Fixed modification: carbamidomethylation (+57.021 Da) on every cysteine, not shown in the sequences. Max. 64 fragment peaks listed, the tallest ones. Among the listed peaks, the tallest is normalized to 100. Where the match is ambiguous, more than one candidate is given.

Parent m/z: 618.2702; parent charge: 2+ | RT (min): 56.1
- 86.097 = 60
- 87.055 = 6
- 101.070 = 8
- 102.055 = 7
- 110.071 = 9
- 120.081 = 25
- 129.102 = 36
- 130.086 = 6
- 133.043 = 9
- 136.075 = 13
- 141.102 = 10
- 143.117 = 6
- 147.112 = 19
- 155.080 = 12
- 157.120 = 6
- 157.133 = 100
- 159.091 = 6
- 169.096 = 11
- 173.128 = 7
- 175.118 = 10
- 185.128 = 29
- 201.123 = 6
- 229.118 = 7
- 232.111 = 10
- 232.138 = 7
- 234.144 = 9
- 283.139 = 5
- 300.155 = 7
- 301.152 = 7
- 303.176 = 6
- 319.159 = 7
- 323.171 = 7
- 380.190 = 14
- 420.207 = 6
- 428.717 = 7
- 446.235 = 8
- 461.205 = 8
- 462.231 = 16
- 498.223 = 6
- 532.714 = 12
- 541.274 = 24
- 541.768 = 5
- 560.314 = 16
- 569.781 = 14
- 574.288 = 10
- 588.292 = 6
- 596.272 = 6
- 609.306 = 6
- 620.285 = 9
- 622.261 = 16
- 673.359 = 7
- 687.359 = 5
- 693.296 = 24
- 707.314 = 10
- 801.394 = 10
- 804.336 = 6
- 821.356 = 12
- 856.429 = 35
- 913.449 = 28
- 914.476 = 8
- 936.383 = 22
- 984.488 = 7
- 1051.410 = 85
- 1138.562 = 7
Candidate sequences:
- ALDDQACWEK: 99%
PTMs: only the fixed ones
Molecular formula: C52H78N14O19S
Monoisotopic mass: 1234.5288 Da
Mass error: -2.4 ppm
Bonds covered: 7 of 9
Neutral mass: 1234.526 Da
Fragment annotation:
* 147.11 = y1
* 462.23 = y3
* 622.26 = y4
* 693.30 = y5
* 821.36 = y6
* 936.38 = y7
* 1051.41 = y8
* 185.13 = b2
* 300.16 = b3
* 129.10 = y1-H2O
* 130.09 = y1-NH3
* 804.34 = y6-NH3
* 157.13 = a2
* 201.12 = int LD-CO
* 229.12 = int LD
* 86.10 = imm(L/I)
* 101.07 = imm(Q)
* 102.06 = imm(E)
* 133.04 = imm(C(cam))
* 159.09 = imm(W)

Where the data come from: For digestion, trypsin was used. MS/MS on Q Exactive HF, fragmentation by HCD.